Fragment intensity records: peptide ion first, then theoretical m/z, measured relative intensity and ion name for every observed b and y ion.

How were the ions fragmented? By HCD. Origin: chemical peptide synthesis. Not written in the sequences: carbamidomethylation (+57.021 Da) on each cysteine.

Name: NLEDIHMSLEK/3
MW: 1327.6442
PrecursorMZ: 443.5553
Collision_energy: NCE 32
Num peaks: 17
147.113 93 y1
228.134 14 b2
276.155 26 y2
304.160 3 y5(2+)
357.177 2 b3
372.689 100 y6(2+)
389.239 15 y3
429.231 49 y7(2+)
476.271 55 y4
486.745 48 y8(2+)
551.266 39 y9(2+)
607.312 79 y5
607.808 7 y10(2+)
744.371 40 y6
857.455 6 y7
972.482 5 y8
1101.525 2 y9

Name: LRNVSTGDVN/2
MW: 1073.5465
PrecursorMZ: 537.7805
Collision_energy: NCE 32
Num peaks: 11
133.061 35 y1
232.129 5 y2
270.192 1 b2
384.235 2 b3
422.220 3 b8(2+)
483.304 7 b4
570.336 7 b5
671.383 4 b6
728.405 4 b7
843.432 100 b8
942.500 17 b9

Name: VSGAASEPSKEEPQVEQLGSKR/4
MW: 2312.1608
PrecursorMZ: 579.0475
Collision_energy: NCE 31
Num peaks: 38
175.119 10 y1
187.108 37 b2
244.129 5 b3
280.679 2 y5(2+)
303.214 2 y2
315.166 3 b4
344.709 4 y6(2+)
381.216 1 y10(3+)
390.246 4 y3
409.230 6 y7(2+)
447.267 32 y4
458.764 6 y8(2+)
522.793 1 y9(2+)
560.352 20 y5
571.320 49 y10(2+)
614.318 2 y16(3+)
635.841 3 y11(2+)
643.329 10 y17(3+)
667.008 22 y18(3+)
688.410 27 y6
690.687 13 y19(3+)
699.331 4 b8
709.694 43 y20(3+)
738.705 57 y21(3+)
764.410 7 y13(2+)
807.926 7 y14(2+)
817.453 39 y7
856.452 100 y15(2+)
916.521 21 y8
920.974 10 y16(2+)
964.490 29 y17(2+)
1000.008 11 y18(2+)
1035.527 1 y19(2+)
1044.580 4 y9
1141.632 18 y10
1172.543 1 b12
1270.675 3 y11
1399.718 3 y12

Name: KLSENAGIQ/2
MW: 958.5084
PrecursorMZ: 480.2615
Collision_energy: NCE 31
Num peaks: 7
147.076 100 y1
260.160 8 y2
322.174 5 b6(2+)
572.304 10 b5
643.341 6 b6
700.362 35 b7
813.446 20 b8

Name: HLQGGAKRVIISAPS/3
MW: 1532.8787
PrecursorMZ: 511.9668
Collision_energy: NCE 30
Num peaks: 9
203.103 89 y2
251.150 23 b2
274.140 4 y3
379.209 3 b3
474.280 2 b9(2+)
530.822 6 b10(2+)
587.364 7 b11(2+)
630.880 18 b12(2+)
666.399 100 b13(2+)

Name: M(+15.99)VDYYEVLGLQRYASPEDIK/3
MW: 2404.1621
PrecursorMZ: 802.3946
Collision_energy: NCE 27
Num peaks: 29
147.113 8 y1
247.111 33 b2
260.197 29 y2
362.138 33 b3
375.224 4 y3
525.201 12 b4
601.319 8 y5
603.809 3 y10(2+)
660.351 2 y11(2+)
688.265 3 b5
688.351 3 y6
688.862 29 y12(2+)
745.404 22 y13(2+)
759.388 2 y7
794.938 19 y14(2+)
817.307 3 b6
859.460 41 y15(2+)
916.376 2 b7
922.452 2 y8
940.991 57 y16(2+)
1022.523 38 y17(2+)
1029.460 2 b8
1073.494 1 b18(2+)
1078.553 1 y9
1080.036 100 y18(2+)
1129.571 10 y19(2+)
1376.717 2 y12
1489.801 1 y13
1901.910 1 b16

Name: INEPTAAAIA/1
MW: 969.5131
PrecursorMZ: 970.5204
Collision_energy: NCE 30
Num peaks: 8
228.134 25 b2
357.177 46 b3
555.277 12 b5
614.351 38 y7
626.314 40 b6
697.352 62 b7
768.389 100 b8
881.473 13 b9

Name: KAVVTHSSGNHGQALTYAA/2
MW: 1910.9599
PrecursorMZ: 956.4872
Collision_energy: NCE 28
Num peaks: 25
299.208 7 b3
324.155 6 y3
398.276 15 b4
425.203 6 y4
499.324 10 b5
538.287 3 y5
588.299 5 b12(2+)
636.383 12 b6
652.329 22 b13(2+)
687.847 56 b14(2+)
723.415 5 b7
744.389 71 b15(2+)
794.913 70 b16(2+)
810.447 3 b8
856.921 5 y17(2+)
876.445 63 b17(2+)
892.440 5 y18(2+)
911.963 100 b18(2+)
931.463 4 y9
981.511 5 b10
1118.570 13 b11
1175.592 4 b12
1276.592 7 y13
1303.650 6 b13
1413.651 6 y14

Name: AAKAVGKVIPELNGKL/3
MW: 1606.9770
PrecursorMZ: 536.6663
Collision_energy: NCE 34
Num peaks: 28
132.102 33 y1
143.081 15 b2
260.197 9 y2
271.176 9 b3
313.703 5 b7(2+)
317.218 10 y3
342.214 31 b4
363.237 24 b8(2+)
385.724 61 y7(2+)
419.779 16 b9(2+)
431.261 18 y4
441.282 29 b5
498.303 9 b6
532.827 4 b11(2+)
544.345 20 y5
584.358 4 y11(2+)
589.369 1 b12(2+)
626.398 25 b7
633.893 3 y12(2+)
669.411 8 y13(2+)
673.388 12 y6
725.467 27 b8
733.459 4 y14(2+)
770.441 100 y7
838.551 12 b9
883.525 10 y8
982.593 3 y9
1167.710 1 y11

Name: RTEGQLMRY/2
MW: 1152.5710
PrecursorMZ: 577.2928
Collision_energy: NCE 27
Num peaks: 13
182.081 16 y1
258.156 7 b2
338.182 7 y2
384.197 5 y6(2+)
387.199 48 b3
408.705 7 b7(2+)
486.756 100 b8(2+)
572.279 28 b5
685.363 59 b6
767.387 53 y6
816.403 43 b7
896.429 21 y7
997.477 48 y8